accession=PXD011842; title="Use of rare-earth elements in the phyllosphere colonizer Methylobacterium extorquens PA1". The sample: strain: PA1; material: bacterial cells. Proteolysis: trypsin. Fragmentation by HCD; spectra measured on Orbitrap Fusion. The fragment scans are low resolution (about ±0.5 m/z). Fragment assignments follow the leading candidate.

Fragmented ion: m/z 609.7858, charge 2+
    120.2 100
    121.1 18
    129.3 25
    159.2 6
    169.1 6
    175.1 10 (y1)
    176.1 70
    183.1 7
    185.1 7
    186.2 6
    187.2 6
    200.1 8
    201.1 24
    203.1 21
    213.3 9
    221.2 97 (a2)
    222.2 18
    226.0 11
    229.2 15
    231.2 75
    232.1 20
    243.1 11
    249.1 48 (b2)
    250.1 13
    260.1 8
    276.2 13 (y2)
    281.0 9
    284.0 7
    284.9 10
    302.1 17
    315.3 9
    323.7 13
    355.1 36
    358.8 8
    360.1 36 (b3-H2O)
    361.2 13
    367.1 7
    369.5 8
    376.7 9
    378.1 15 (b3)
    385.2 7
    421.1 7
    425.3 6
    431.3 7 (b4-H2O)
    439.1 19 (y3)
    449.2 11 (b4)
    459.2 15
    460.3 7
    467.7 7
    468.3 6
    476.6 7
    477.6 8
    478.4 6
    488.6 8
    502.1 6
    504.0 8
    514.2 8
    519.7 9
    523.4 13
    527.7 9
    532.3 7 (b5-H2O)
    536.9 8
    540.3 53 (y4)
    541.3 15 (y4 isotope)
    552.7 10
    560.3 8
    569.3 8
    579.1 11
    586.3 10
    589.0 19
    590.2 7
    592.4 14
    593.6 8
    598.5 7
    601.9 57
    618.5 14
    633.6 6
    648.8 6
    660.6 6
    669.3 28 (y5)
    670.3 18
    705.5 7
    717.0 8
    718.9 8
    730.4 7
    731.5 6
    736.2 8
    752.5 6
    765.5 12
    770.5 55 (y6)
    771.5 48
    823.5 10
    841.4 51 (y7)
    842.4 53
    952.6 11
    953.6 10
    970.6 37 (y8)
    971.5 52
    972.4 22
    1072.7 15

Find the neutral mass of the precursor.
The value is 1217.557 Da, the product of (m/z − 1.00728) and 2.

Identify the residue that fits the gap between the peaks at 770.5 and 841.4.
The distance between the peaks is 70.9, which fits the residue mass of alanine (A), 71.0.

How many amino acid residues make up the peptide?
It has 10 residues.

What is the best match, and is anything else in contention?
{"FTEATETYTR": "near certain, 99%"}